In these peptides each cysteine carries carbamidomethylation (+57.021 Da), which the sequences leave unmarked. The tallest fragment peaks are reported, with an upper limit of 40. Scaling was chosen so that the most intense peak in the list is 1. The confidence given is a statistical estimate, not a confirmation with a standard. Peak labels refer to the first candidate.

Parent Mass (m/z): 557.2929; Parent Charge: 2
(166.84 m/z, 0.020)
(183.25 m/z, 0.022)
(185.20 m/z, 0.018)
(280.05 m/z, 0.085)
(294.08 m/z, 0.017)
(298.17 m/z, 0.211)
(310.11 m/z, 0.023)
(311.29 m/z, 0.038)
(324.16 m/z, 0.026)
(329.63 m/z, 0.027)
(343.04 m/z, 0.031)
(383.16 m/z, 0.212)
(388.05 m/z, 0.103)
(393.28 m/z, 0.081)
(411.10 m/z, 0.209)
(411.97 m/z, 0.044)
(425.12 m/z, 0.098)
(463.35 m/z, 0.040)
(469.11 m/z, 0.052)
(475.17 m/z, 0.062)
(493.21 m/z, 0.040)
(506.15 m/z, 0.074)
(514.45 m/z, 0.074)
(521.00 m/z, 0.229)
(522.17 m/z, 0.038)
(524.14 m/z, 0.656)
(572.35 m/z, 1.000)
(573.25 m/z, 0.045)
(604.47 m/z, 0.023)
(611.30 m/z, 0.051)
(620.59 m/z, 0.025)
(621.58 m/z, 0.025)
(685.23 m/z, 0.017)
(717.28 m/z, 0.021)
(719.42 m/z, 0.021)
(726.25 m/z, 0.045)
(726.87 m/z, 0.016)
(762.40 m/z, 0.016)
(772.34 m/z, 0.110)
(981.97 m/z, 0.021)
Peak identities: 388.05: y4, 475.17: y5, 572.35: y6, 772.34: y8, 726.25: b7, 324.16: b3-H2O, 411.10: b4-H2O, 524.14: b5-H2O, 611.30: a6, 411.97: b4-H2O 13C, 573.25: y6 13C
Candidate peptides:
1. ELVSIPSPTGN (prob. 99%)
Chemical formula: C48H80N12O18
Theoretical neutral mass: 1112.5714 Da
Intensity explained: 59%
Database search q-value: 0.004
Protein: Putative aminopeptidase YhfE (yhfE, O07603)
Location: 13-23
Protein's organism: Bacillus subtilis
Neutral mass: 1112.571 Da
Cleavage: one end was not made by the enzyme
Residues the ladder does not order: E1-V3, S4-I5, P8-N11

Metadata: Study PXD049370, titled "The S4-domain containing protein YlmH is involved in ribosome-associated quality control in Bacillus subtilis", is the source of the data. Organism of origin: Bacillus subtilis subsp. subtilis str. 168. Recorded for this sample: strain: 168; material: cells; medium: LB; extract: anti-FLAG affinity pull-down, in-gel tryptic digest. Proteins were cut into peptides with trypsin. Which instrument? Q Exactive Plus. Low-resolution MS/MS; allow 0.5 m/z on fragment masses.